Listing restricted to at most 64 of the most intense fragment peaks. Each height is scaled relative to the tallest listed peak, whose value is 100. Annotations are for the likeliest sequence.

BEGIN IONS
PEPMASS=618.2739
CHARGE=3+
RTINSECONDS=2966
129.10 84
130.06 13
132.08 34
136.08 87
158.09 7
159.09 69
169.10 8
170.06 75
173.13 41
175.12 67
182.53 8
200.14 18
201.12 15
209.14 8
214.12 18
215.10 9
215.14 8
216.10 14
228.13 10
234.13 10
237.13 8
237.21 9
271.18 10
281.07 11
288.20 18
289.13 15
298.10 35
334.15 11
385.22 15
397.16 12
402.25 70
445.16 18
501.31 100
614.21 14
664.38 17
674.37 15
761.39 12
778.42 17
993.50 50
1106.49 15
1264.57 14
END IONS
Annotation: 501.31: y4, 136.08: immonium Y, 402.25: y3, 159.09: immonium W, 175.12: y1, 298.10: C[Carbamidomethyl]H internal, 445.16: FC[Carbamidomethyl]H internal, 214.12: VN internal, 200.14: NL-CO internal, 288.20: y2, 664.38: y5, 778.42: y6, 385.22: y3-NH3, 1106.49: y9-NH3, 761.39: y6-NH3, 397.16: C[Carbamidomethyl]HV internal, 334.15: b2, 271.18: y2-NH3, 228.13: NL internal, 215.10: VD internal, 209.14: HV-CO internal, 237.13: HV internal, 158.09: y1-NH3
Best match: WFC[Carbamidomethyl]HVDDDNYVNLR
Reliability: firm
PTMs: carbamidomethylation on C3 | Molecular formula: C82H113N23O25S | Calculated monoisotopic mass: 1851.7999 Da | Taxon: Homo sapiens | Measured neutral mass: 1851.800 Da | Stretches of unproven order: W1-F2, C3-D8

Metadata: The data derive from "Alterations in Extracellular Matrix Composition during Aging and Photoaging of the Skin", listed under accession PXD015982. Species of origin: Homo sapiens. Recorded for this sample: material: skin, forearm (sun-exposed). Peptides were generated by digestion with trypsin. Instrument | LTQ Orbitrap Velos.